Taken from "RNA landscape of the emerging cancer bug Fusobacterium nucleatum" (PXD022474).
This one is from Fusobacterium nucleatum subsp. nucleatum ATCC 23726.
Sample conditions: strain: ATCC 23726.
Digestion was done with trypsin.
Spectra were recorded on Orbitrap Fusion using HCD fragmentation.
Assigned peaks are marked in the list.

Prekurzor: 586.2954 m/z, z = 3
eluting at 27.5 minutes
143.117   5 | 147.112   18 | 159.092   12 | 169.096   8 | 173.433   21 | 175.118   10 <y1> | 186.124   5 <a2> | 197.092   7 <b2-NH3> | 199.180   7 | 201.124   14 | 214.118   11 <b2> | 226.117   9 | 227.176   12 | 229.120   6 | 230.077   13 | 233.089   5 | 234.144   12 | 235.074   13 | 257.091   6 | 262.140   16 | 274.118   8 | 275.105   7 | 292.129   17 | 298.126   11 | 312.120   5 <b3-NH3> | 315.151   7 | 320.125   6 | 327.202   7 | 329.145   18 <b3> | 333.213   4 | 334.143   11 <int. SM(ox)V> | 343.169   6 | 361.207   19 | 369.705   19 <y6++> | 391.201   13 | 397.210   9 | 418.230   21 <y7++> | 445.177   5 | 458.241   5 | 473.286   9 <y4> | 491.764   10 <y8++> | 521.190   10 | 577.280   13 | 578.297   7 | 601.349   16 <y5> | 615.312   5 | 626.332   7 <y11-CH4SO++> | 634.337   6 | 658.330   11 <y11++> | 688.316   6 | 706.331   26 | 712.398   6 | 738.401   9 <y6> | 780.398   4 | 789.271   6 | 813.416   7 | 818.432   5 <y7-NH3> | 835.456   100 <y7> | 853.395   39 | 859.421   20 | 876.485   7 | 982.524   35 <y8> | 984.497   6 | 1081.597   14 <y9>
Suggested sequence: VNDLSM(ox)VFPHQANLR - 0.90
Chemical formula: C76H121N23O23S; Monoisotopic mass: 1755.8726 Da; Precursor error: -4.7 ppm; Bond coverage: 10 of 14; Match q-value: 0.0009; Species: Fusobacterium nucleatum